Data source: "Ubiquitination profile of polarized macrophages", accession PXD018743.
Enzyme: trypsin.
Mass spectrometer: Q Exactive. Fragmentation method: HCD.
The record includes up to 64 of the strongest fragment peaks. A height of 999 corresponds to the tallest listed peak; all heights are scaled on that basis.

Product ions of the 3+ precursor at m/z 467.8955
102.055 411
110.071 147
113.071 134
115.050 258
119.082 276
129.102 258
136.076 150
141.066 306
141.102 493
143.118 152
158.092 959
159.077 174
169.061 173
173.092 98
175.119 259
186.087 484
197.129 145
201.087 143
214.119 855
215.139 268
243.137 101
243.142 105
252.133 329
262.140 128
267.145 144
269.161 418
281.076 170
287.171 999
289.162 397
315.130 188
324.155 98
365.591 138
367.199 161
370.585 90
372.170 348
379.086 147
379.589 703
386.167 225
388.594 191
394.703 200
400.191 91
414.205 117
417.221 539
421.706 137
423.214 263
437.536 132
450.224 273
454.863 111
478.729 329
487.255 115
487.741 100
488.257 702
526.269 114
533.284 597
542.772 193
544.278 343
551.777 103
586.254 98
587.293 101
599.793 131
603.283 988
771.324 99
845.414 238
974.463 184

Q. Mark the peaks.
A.
102.055 E immonium
158.092 a2
169.061 b2-NH3
175.119 y1
186.087 b2
289.162 y2
315.130 b3
400.191 y3-NH3
414.205 y6-H2O++
417.221 y3
423.214 y6++
478.729 y7-H2O++
487.741 y7++
488.257 y4
544.278 y8++
586.254 y5-NH3
599.793 y9-H2O++
603.283 y5
845.414 y6
974.463 y7

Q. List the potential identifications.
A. NAELEK[+114.0429]DAQNR, secure, 99%